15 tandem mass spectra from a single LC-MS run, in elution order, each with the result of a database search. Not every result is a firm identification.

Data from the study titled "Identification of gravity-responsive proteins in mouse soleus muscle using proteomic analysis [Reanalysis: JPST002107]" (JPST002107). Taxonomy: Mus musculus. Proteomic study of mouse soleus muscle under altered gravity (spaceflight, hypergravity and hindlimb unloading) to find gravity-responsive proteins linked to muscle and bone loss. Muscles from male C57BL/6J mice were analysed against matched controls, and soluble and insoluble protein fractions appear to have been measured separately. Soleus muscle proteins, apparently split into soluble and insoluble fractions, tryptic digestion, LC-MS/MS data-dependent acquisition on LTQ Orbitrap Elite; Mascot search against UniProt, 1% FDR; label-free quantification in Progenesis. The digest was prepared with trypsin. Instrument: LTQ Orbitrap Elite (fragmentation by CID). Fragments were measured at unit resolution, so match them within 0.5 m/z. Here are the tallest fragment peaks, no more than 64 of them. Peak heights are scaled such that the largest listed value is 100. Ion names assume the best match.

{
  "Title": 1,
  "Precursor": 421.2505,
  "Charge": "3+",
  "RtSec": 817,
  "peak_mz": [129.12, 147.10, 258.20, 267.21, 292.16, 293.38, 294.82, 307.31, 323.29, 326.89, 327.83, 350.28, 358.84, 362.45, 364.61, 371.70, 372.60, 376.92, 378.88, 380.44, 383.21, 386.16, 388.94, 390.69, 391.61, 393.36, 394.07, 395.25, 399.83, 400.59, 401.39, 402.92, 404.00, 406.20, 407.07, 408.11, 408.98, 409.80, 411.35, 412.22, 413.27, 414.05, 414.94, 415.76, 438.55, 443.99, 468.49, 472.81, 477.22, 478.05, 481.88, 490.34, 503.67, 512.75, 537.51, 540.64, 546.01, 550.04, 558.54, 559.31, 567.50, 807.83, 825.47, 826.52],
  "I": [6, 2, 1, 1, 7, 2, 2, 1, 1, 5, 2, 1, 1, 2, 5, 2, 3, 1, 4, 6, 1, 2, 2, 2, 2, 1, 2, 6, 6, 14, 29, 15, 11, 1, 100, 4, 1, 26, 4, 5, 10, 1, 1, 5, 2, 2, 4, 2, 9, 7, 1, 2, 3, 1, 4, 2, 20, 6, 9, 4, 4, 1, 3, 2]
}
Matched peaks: 147.10 = y1, 825.47 = y7, 413.27 = y7++, 477.22 = y8++, 546.01 = y9++, 380.44 = b6++, 558.54 = b9++, 129.12 = y1-H2O, 292.16 = b2-NH3
Proposed sequence: K[Carbamyl]HKPPKVQEK (weak, 55%); else [Carbamyl]-KHKPPKVQEK (very weak, 30%)
Protein: Alpha-actinin-2 (Actn2, Q9JI91); Protein positions: 329-338; Precursor neutral mass: 1260.730 Da

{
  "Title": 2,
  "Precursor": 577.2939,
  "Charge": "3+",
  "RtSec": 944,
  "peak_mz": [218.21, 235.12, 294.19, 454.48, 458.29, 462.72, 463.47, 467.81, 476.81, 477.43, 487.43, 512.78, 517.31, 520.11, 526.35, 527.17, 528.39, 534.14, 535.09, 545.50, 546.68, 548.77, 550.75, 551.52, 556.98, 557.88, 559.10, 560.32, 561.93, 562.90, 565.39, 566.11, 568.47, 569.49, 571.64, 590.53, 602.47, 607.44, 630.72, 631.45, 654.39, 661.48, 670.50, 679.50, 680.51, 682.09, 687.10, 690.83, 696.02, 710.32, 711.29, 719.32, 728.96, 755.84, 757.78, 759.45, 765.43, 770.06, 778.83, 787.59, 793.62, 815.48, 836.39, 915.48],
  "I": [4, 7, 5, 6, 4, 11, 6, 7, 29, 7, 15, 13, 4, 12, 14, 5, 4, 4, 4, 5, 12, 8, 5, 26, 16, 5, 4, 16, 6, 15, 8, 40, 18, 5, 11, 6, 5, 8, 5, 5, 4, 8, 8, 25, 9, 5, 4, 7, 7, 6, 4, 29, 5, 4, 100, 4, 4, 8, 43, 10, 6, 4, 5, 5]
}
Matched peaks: 679.50 = y5, 670.50 = y10++, 719.32 = y11++, 787.59 = y12++, 815.48 = b6, 476.81 = b7++, 526.35 = b8++, 590.53 = b9++, 551.52 = y4 or y8++, 661.48 = y5-H2O or y10-H2O++, 778.83 = b12++ or y6, 571.64 = prec-H2O+++, 680.51 = y5 isotope
Proposed sequence: RHPHTE[Carbamidomethyl]HVQQTFR (weak, 40%); else RHPH[Carbamidomethyl]TEHVQQTFR (very weak, 25%)
Precursor neutral mass: 1728.860 Da

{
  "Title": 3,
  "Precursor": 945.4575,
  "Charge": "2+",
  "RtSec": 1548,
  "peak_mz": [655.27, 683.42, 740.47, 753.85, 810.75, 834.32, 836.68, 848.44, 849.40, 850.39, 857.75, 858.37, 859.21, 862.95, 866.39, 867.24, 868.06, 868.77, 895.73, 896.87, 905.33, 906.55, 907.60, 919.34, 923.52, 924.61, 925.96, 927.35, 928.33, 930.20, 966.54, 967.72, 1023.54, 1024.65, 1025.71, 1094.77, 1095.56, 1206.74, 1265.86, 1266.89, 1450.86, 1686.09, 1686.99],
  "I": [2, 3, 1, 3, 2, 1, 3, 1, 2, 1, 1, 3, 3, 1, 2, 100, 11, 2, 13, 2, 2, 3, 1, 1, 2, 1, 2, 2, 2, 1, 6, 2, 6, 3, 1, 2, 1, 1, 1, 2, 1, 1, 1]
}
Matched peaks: none made
Proposed sequence: no peptide assigned
Precursor neutral mass: 1888.900 Da

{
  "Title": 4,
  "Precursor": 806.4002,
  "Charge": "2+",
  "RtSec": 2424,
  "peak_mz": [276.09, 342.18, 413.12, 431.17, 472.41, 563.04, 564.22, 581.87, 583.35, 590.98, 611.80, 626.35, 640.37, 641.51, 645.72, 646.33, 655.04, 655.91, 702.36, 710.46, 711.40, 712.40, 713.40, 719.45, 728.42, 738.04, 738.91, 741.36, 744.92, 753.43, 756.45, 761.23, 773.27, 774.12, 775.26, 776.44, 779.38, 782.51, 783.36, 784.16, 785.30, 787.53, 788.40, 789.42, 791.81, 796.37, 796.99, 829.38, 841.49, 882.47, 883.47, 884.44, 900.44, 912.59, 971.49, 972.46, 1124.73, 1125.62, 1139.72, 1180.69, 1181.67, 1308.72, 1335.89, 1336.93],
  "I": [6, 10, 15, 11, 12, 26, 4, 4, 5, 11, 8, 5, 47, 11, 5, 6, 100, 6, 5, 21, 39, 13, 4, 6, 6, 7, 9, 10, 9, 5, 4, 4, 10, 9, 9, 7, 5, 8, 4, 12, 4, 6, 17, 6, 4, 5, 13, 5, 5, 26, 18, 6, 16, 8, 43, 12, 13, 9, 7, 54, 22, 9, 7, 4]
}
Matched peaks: 276.09 = y2, 472.41 = y4, 640.37 = y6, 711.40 = y7, 782.51 = y8, 1180.69 = y12, 590.98 = y12++, 626.35 = y13++, 741.36 = y15++, 972.46 = b10, 581.87 = y12-H2O++, 641.51 = y6 isotope, 712.40 = y7 isotope, 783.36 = y8 isotope, 1181.67 = y12 isotope
Proposed sequence: [Carbamyl]-SETAPAETAAPAPVEK (strong, 85%)
Theoretical neutral mass: 1610.7788 Da; Matched intensity: 31%; Precursor neutral mass: 1610.786 Da

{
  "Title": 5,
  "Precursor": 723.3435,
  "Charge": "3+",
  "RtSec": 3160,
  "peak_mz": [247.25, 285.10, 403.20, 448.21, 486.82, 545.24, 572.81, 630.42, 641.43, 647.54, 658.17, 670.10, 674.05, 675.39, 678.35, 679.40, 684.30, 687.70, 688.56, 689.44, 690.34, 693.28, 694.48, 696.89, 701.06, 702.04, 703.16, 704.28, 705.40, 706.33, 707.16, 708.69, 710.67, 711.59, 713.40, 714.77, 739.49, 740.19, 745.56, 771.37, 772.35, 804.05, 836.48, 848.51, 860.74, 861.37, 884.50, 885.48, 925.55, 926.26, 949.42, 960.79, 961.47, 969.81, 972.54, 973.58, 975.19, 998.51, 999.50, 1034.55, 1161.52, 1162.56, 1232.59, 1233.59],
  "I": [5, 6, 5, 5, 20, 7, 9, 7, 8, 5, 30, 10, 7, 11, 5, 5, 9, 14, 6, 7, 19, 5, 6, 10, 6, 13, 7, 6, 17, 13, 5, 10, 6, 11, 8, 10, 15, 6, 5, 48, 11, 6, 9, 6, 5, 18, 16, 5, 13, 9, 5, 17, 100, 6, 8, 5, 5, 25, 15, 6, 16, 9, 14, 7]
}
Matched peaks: 689.44 = y6, 972.54 = y9, 486.82 = y9++, 572.81 = y11++, 658.17 = y13++, 739.49 = y14++, 804.05 = y15++, 861.37 = y16++, 961.47 = y18++, 641.43 = y18+++, 690.34 = y19+++, 247.25 = b2, 647.54 = b12++, 545.24 = b5-NH3, 836.48 = b7-H2O, 926.26 = y17++ or b17++, 973.58 = y9 isotope
Proposed sequence: VFAEN[Deamidated]EYGIGDPGETRDAVK (weak, 60%); else VFAENEYGIGDPGETRDAVK via the M+1 peak (very weak, 5%)
Precursor neutral mass: 2167.009 Da

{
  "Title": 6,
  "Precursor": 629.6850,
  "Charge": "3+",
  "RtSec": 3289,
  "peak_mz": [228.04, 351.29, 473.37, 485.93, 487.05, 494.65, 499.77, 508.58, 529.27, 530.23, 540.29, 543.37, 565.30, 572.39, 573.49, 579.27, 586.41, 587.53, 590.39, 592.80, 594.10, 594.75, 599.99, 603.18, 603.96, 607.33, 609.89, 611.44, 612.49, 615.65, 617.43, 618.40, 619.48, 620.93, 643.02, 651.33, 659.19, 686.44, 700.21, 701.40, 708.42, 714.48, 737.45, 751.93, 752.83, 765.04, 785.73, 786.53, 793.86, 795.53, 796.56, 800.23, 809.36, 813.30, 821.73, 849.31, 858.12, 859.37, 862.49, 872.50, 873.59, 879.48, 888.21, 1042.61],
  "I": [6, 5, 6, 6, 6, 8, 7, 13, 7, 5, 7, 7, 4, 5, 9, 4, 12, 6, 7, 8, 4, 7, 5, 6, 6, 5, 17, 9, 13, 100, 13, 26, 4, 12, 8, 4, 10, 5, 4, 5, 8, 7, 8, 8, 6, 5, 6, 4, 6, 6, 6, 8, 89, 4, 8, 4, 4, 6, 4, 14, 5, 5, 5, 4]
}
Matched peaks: 473.37 = y4, 586.41 = y5, 714.48 = y6, 872.50 = y8, 1042.61 = y10, 590.39 = y11++, 659.19 = y12++, 751.93 = y13++, 809.36 = y14++, 708.42 = b5, 508.58 = b8++, 651.33 = b11++, 873.59 = y8 isotope
Proposed sequence: LRN[Deamidated]WHHGLSAQILNVK (moderate, 65%); else LR[Deamidated]NWHHGLSAQILNVK (very weak, 25%)
Protein: Isoform 5 of LIM domain-binding protein 3 (Ldb3, Q9JKS4-5); Protein positions: 311-326; Precursor neutral mass: 1886.033 Da

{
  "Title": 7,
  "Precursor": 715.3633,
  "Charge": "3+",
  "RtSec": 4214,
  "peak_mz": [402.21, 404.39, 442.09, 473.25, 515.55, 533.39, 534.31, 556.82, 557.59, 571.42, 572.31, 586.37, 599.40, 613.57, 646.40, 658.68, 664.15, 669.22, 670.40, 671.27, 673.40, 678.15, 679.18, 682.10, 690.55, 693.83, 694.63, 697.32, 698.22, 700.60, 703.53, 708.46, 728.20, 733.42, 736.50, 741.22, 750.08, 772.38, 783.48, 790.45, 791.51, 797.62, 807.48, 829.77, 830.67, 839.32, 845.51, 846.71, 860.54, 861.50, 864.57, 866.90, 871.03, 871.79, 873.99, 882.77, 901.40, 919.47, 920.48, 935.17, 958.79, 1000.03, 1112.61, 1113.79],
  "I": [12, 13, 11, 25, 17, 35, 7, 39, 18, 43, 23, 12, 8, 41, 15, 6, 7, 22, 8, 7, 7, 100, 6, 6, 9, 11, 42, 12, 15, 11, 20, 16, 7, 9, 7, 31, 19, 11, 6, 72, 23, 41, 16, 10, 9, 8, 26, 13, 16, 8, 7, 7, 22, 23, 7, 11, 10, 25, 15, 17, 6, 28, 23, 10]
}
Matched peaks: 404.39 = y3, 533.39 = y4, 646.40 = y5, 733.42 = y6, 790.45 = y7, 919.47 = y8, 873.99 = y15++, 783.48 = b6, 442.09 = b7++, 1112.61 = b9, 556.82 = b9++, 613.57 = b10++, 678.15 = b11++, 750.08 = b13++, 871.03 = b15++, 935.17 = b16++, 772.38 = y7-H2O, 901.40 = y8-H2O, 736.50 = y13-H2O++, 864.57 = b7-H2O, 797.62 = b14-H2O++, 534.31 = y4 isotope, 791.51 = y7 isotope, 920.48 = y8 isotope, 1113.79 = b9 isotope
Proposed sequence: [Carbamidomethyl]-VKLEQQVDDLEGSLEQEK (very weak, 35%); else VK[Carbamidomethyl]LEQQVDDLEGSLEQEK (very weak, 25%); else VKLE[Carbamidomethyl]QQVDDLEGSLEQEK (very weak, 5%)
Precursor neutral mass: 2143.068 Da

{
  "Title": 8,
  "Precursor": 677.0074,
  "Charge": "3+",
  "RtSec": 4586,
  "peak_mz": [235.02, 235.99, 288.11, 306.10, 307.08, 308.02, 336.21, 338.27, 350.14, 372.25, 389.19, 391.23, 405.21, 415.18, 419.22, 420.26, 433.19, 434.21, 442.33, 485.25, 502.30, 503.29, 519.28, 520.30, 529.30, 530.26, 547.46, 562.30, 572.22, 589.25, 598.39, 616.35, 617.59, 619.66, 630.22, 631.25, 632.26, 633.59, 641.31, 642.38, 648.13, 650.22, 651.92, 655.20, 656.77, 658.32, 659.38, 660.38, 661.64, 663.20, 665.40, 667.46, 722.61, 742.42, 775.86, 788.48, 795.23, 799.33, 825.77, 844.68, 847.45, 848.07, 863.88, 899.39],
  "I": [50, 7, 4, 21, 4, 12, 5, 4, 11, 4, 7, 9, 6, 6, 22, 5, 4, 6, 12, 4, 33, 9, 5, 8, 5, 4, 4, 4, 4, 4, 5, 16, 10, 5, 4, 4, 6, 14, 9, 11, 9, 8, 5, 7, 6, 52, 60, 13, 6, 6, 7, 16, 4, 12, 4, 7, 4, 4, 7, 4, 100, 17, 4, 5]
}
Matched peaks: 520.30 = y5, 742.42 = y14++, 847.45 = y16++, 336.21 = b2, 502.30 = y5-H2O, 616.35 = y6-NH3, 308.02 = a2, 405.21 = a3, 633.59 = b11++ or y6, 503.29 = y5-H2O isotope
Proposed sequence: [Carbamidomethyl]-DYPLPDVAHVTMLSASQK (very weak, 30%); else D[Carbamidomethyl]YPLPDVAHVTMLSASQK (very weak, 5%)
Precursor neutral mass: 2028.000 Da

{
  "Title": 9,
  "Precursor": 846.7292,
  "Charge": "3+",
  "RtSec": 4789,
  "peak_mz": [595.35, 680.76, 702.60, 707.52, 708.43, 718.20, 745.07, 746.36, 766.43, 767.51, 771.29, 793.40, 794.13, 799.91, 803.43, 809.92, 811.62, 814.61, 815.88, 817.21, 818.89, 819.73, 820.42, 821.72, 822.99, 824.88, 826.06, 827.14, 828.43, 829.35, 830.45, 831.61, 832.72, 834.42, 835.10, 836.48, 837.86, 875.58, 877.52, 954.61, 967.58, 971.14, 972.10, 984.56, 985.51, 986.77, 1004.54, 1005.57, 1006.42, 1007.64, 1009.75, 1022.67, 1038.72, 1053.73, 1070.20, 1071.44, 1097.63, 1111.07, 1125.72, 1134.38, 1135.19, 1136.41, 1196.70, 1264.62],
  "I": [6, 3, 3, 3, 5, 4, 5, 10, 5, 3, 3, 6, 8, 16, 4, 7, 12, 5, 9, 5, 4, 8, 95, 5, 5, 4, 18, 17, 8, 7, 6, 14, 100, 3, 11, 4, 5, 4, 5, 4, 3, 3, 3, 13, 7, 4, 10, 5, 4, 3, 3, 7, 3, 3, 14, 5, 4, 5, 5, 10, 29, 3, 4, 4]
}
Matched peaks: 746.36 = y7, 877.52 = y8, 1264.62 = y11, 811.62 = y14++, 1004.54 = y17++, 1070.20 = y18++, 1134.38 = y19++, 831.61 = b13++
Proposed sequence: [Carbamyl]-VKEMTERLEDEEEMNAELTAK (moderate, 75%); else VK[Carbamyl]EMTERLEDEEEMNAELTAK (very weak, 10%)
Precursor neutral mass: 2537.166 Da

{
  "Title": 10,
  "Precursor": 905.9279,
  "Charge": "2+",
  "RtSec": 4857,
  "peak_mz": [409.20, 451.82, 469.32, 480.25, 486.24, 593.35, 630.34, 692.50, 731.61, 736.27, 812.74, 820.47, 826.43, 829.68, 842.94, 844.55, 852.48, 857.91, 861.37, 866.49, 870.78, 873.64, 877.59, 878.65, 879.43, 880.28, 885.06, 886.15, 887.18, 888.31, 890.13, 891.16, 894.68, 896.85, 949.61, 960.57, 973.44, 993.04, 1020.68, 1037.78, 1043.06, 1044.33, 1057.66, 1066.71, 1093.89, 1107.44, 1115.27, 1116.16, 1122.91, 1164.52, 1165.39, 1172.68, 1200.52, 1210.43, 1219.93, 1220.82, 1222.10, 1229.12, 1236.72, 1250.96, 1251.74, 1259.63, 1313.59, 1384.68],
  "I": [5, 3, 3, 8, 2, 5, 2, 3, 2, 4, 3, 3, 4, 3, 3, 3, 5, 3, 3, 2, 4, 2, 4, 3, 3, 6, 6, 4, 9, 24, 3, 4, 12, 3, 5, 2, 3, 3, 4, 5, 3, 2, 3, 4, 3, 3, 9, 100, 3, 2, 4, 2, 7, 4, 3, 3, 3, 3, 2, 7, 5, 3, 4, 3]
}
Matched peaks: 409.20 = y3, 480.25 = y4, 593.35 = y5, 692.50 = y6, 820.47 = y7, 949.61 = y8, 1236.72 = y11, 973.44 = b9-H2O, 1200.52 = b11-H2O, 1313.59 = b12-H2O, 1384.68 = b13-H2O
Proposed sequence: [Carbamidomethyl]-ETADTDTAEQVIASFR (very weak, 35%)
Precursor neutral mass: 1809.841 Da

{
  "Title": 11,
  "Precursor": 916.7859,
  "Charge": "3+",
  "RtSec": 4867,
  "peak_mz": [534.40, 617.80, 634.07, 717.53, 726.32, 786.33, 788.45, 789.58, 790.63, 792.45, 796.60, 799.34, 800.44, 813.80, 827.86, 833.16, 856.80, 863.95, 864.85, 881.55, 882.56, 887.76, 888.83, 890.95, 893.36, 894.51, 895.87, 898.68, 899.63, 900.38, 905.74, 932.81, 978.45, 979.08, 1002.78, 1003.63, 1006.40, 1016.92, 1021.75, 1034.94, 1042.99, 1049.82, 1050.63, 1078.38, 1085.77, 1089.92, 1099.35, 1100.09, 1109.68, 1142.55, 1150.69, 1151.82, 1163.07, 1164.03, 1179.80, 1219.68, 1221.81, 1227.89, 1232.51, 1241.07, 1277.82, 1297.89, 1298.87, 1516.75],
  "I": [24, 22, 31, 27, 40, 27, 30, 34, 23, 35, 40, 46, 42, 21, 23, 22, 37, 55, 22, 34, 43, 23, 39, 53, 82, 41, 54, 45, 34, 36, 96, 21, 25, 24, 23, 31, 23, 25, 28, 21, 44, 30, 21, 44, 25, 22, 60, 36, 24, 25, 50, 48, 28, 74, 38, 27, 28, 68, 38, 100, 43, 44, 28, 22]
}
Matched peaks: 792.45 = y6, 893.36 = y7, 1021.75 = y8, 1150.69 = y9, 1297.89 = y10, 881.55 = y14++, 786.33 = b7, 617.80 = b11++, 726.32 = b13++, 979.08 = b17++, 1042.99 = b18++, 1164.03 = b20++, 534.40 = y4-NH3, 717.53 = b13-H2O++, 894.51 = y7 isotope, 1298.87 = y10 isotope
Proposed sequence: K[Carboxymethyl]RIEGGSSNVFSMFEQTQIQEFK (weak, 60%)
Precursor neutral mass: 2747.336 Da

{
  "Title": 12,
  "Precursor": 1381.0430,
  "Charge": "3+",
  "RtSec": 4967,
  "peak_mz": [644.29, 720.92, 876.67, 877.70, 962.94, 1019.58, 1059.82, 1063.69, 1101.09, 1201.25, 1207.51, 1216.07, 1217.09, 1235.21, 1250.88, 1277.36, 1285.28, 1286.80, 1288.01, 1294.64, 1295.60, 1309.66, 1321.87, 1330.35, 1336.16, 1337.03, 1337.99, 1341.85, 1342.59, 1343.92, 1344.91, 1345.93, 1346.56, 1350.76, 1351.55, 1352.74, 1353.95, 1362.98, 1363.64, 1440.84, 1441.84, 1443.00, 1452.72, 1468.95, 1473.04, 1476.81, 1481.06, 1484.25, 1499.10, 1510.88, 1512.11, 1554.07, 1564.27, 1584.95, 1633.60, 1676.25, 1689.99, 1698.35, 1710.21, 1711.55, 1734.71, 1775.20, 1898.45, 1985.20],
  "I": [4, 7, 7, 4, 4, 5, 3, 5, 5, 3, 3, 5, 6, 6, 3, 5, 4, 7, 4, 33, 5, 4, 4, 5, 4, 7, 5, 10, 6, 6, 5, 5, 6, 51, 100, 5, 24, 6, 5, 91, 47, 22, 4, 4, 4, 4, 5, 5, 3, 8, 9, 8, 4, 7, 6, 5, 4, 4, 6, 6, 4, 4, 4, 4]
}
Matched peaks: 876.67 = y8, 1286.80 = y12, 1343.92 = y13, 1440.84 = y14, 1554.07 = y15, 1710.21 = y17, 1294.64 = b24++, 1350.76 = b25++, 1341.85 = b25-H2O++, 877.70 = y8 isotope, 1344.91 = y13 isotope, 1441.84 = y14 isotope
Proposed sequence: LKSHPSAPWTGQIIVTEEEPTEGVIPGPPTDLSVTEATR via the M+1 peak (weak, 45%)
Precursor neutral mass: 4140.107 Da (M+1 peak)

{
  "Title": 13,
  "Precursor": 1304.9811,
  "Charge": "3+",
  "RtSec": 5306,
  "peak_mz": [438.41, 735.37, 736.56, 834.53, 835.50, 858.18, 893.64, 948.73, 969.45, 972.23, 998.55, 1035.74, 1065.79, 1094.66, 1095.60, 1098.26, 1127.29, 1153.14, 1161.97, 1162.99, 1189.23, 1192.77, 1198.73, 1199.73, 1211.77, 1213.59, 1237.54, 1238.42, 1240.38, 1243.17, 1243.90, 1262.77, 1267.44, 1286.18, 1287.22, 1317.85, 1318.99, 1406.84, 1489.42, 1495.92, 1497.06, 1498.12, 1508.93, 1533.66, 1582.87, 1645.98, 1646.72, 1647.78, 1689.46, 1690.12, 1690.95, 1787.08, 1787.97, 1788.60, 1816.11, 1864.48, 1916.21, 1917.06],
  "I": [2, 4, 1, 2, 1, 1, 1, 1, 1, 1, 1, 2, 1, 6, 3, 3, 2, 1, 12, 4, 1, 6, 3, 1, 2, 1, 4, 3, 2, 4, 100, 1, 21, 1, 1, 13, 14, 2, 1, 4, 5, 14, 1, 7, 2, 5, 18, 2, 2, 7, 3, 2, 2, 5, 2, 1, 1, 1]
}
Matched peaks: 1198.73 = y10, 1495.92 = y13, 1582.87 = y14, 1161.97 = y21++, 1317.85 = y24++, 1645.98 = y30++, 1689.46 = y31++, 1267.44 = y36+++, 1199.73 = y10 isotope
Proposed sequence: [Carbamyl]-AAPGPVSPEAPFDPSKPPVIEGFSPTVYSNPEGFKEK (very weak, 35%)
Precursor neutral mass: 3911.921 Da

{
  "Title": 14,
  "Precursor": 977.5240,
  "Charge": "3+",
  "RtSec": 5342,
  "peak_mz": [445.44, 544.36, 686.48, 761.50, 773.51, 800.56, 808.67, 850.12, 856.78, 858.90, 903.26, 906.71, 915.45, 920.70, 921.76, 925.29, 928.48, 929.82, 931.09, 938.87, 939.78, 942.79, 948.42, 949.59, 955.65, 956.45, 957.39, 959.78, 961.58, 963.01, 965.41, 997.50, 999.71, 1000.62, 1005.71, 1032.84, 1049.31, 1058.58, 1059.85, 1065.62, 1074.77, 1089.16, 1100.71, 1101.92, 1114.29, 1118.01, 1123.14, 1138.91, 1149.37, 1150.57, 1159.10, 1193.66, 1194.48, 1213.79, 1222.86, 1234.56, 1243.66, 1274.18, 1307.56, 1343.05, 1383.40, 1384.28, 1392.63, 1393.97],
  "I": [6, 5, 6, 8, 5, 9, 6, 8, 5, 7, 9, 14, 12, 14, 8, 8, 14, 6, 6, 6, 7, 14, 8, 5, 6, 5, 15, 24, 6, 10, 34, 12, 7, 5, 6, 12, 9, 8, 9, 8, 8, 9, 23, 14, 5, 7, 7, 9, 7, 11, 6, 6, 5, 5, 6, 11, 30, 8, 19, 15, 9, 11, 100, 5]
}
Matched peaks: 686.48 = y7, 800.56 = y8, 928.48 = y9, 999.71 = y10, 1100.71 = y11, 1213.79 = y12, 965.41 = y19++, 808.67 = b15++, 915.45 = b17++, 1065.62 = b20++, 1193.66 = b23++, 1307.56 = b25++, 1343.05 = b26++, 1392.63 = b27++, 850.12 = b16-H2O++, 906.71 = b17-H2O++, 1383.40 = b27-H2O++
Proposed sequence: SLEDALNRTSSVTLQTITAQNAAVQAVK via the M+1 peak (strong, 85%)
Theoretical neutral mass: 2928.5516 Da; Matched intensity: 42%; Protein: MICOS complex subunit Mic60 (Immt, Q8CAQ8); Protein positions: 222-249; Precursor neutral mass: 2929.550 Da (M+1 peak)

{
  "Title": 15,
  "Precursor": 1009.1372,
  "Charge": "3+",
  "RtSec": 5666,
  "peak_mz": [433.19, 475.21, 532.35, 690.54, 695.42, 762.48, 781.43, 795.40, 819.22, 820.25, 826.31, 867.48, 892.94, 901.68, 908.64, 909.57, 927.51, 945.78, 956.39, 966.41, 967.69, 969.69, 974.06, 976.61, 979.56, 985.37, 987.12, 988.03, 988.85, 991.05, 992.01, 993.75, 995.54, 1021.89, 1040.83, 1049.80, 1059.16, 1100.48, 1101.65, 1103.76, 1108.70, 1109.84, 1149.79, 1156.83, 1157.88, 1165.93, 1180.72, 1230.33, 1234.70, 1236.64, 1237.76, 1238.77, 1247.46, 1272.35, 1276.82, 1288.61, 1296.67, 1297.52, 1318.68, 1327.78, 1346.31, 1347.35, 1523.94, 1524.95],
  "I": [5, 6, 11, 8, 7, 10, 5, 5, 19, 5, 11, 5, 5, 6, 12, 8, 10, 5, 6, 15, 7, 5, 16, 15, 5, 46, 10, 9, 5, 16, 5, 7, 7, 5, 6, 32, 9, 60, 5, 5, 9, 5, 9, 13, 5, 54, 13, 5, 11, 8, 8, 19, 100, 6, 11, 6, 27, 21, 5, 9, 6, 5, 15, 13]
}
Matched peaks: 985.37 = y16++, 1049.80 = y17++, 1100.48 = y18++, 1165.93 = y19++, 1247.46 = y20++, 433.19 = b4, 532.35 = b5, 695.42 = b6, 826.31 = b7, 927.51 = b8, 976.61 = y16-H2O++, 908.64 = b15-H2O++, 1238.77 = y20-H2O++ or a11
Proposed sequence: GFEVVYMTEPIDEYC[Carbamidomethyl]VQ[Deamidated]QLKEFDGK (very weak, 30%); else GFEVVYMTEPIDEYC[Carbamidomethyl]VQQ[Deamidated]LKEFDGK (very weak, 30%); else GFEVVYMTEPIDEYC[Carbamidomethyl]VQQLKEFDGK via the M+1 peak (very weak, 20%)
Precursor neutral mass: 3024.390 Da